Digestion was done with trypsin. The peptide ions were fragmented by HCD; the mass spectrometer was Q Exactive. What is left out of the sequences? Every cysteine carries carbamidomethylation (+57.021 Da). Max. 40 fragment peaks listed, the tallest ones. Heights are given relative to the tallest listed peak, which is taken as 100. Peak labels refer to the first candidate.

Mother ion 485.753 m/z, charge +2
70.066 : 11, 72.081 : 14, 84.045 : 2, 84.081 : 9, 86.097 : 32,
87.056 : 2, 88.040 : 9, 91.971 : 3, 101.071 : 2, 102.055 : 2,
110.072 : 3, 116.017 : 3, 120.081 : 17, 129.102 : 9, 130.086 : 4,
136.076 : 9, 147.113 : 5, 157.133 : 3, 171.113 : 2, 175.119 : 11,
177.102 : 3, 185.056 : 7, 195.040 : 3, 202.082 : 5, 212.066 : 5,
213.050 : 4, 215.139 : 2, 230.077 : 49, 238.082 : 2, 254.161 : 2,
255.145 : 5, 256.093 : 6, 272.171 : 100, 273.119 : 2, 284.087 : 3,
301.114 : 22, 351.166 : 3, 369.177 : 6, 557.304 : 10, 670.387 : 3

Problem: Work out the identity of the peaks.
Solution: 175.119 is y1 +R | 272.171 is y2 +P | 557.304 is y5 +GLD | 670.387 is y6 +L | 230.077 is b2 +DN | 301.114 is b3 +A | 254.161 is y2-H2O | 255.145 is y2-NH3 | 212.066 is b2-H2O | 213.050 is b2-NH3 | 284.087 is b3-NH3 | 88.040 is a1 | 202.082 is a2 | 273.119 is a3 | 171.113 is internal-LG | 70.066 is imm P | 86.097 is imm L/I | 87.056 is imm N

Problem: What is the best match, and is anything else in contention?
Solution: {"DNALGLDPR": 0.98}

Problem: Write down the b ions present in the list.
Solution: b2 and b3.

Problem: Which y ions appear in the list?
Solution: y1, y2, y5 and y6.